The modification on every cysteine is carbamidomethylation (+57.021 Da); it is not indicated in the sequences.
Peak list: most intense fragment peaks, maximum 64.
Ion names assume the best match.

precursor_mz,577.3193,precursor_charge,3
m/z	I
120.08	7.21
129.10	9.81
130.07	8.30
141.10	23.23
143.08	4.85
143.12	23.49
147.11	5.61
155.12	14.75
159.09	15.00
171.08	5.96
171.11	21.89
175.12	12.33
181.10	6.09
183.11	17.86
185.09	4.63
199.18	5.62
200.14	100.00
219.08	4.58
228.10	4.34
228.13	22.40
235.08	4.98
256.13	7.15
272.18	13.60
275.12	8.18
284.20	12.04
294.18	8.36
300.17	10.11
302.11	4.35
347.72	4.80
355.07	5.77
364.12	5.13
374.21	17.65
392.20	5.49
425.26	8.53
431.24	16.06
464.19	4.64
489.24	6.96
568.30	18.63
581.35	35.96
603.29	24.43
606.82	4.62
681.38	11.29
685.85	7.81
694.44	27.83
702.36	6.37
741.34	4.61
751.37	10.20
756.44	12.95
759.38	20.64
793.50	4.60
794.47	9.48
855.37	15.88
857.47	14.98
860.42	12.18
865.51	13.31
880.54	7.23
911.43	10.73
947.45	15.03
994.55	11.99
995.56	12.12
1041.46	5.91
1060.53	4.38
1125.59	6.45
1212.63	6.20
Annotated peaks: {"175.12": "y1", "374.21": "y4", "489.24": "y5", "603.29": "y6", "702.36": "y7", "759.38": "y8", "860.42": "y9", "947.45": "y10", "1060.53": "y11", "171.11": "b2", "284.20": "b3", "143.12": "a2"}
Best match: AVLLTTALSTGVNDAGAR
Match probability: 99%
Modified residues: none; Elemental formula: C73H128N22O26; Monoisotopic mass: 1728.9370 Da; Error: -0.5 ppm; Intensity explained: 22%; Cleavages seen: 11 of 17; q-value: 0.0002
Another precursor seems to contribute: NIMGTSMEALIHHFK/3 at m/z 576.96, with y1 147.11, b2 228.13, y2 294.18, y3 431.24, y4 568.30, y5 681.38, y6 794.47, y7 865.51, y8 994.55, y9 1125.59, y10 1212.63

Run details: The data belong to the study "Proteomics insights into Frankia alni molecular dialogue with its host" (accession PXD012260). The sample derives from Frankia alni ACN14a. Conditions of this sample: strain: ACN14a. The peptides come from proteins digested with trypsin. Spectra were acquired on Q Exactive.